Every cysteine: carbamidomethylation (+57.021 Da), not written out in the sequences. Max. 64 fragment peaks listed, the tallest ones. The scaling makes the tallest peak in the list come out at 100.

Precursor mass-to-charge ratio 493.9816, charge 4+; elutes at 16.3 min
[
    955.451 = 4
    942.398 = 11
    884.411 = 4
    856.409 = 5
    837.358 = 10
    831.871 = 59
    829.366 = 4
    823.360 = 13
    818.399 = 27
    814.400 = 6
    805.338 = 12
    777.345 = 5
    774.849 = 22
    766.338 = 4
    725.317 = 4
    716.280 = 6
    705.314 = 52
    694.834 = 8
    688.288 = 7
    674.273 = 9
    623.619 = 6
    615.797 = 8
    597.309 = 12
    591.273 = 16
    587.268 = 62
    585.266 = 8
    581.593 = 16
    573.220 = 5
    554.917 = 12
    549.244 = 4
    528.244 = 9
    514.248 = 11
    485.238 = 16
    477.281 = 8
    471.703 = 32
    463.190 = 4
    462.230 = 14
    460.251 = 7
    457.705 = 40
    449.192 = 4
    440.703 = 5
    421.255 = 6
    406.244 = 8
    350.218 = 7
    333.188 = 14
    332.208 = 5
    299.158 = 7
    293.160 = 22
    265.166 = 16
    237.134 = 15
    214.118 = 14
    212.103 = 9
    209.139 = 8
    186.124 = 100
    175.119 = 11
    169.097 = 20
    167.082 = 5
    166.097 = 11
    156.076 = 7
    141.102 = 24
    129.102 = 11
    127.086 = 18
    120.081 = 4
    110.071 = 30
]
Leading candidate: NVPNCGRGYHLNEEGTR, almost certain, 99%
Modifications: only the fixed ones | Elemental formula: C80H125N29O28S | Error: +0.2 ppm | Matched intensity: 55% | Cleavages seen: 11 of 16 | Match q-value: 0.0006 | Protein: Fibulin-1 (FBLN1, P23142) | Measured neutral mass: 1971.897 Da | Residues whose order the peaks leave open: N1-V2, G6-Y9, G15-T16
Annotation:
mz,ion
110.07,immonium H
175.12,y1
186.12,a2
212.10,int PN
214.12,b2
293.16,b3-H2O
333.19,y3
440.70,y15^4
462.23,y4
514.25,int RGYH
554.92,y14^3
587.27,y15^3
591.27,y5
688.29,y6-NH3
694.83,y12^2
705.31,y6
766.34,y13-NH3^2
774.85,y13^2
818.40,y7
823.36,y14-NH3^2
831.87,y14^2
955.45,y8

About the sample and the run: Sample: Homo sapiens. Sample details: material: right atrium biopsy; clinical group: mitral valve regurgitation; fraction: 11. Digestion: trypsin. The spectra come from Q Exactive, and fragmentation was by HCD.